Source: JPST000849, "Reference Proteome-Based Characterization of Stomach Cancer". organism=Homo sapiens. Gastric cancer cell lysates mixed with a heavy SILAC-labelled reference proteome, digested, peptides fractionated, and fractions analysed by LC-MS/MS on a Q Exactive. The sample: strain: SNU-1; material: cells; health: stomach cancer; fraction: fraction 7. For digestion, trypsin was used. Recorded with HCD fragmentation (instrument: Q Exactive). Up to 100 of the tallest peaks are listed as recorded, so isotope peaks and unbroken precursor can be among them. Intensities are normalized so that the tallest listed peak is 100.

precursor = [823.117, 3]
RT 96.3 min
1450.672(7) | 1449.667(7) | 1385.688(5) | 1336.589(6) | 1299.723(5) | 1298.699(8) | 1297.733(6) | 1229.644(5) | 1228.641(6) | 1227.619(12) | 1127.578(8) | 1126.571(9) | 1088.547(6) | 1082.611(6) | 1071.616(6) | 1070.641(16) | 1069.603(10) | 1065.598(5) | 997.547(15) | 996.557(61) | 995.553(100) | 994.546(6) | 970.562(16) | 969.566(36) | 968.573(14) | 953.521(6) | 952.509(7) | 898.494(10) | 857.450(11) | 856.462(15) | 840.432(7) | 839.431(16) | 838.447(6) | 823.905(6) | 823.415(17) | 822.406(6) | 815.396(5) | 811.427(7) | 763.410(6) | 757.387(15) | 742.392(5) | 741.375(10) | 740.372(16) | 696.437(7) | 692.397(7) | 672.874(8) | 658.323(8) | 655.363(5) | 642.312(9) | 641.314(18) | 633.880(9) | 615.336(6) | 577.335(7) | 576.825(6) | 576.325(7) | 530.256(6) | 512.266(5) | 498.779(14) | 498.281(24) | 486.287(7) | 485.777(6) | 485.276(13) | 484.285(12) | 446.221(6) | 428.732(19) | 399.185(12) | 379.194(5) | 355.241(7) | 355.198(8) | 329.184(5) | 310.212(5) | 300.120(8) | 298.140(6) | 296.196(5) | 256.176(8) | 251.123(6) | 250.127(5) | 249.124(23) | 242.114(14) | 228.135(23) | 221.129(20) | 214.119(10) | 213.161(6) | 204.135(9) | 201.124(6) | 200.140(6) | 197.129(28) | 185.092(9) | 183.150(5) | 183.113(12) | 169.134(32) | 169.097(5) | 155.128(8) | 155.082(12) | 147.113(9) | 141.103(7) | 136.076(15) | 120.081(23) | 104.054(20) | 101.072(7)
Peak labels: Imm-Q (101.072) | Imm-M (104.054) | y1 (155.128) | a2 (200.140) | b2 (228.135) | y2 (256.176) | b3-NH3 (298.140) | int PSD (300.120) | int TQV (329.184) | y3 (355.241) | int PSDV (399.185) | y4 (484.285) | y9++ (498.281) | y9++ 13C (498.779) | b5 (530.256) | int PSDVLE (641.314) | int PSDVLE 13C (642.312) | b6 (658.323) | y6 (696.437) | b7-NH3 (740.372) | b7-NH3 13C (741.375) | b7 (757.387) | b8-H2O (838.447) | b8-NH3 (839.431) | b8-NH3 13C (840.432) | b8 (856.462) | y8 (898.494) | b9-NH3 (952.509) | b9-NH3 13C (953.521) | y9 (995.553) | y9 13C (996.557) | b10-NH3 (1065.598) | b10 (1082.611) | y10 (1126.571) | y10 13C (1127.578) | y11 (1227.619) | y12 (1298.699) | y13 (1385.688)
Matches: {"LNSNTQVVLLSATMPSDVLEVTK[+8.0142]": "90%"}
Mods: a heavy SILAC label on K23; Monoisotopic mass: 2466.3131 Da; Explained intensity: 46%; Taxon: Homo sapiens; Stretches of unproven order: L1-N2, S3-T5, S16-D17, V18-L19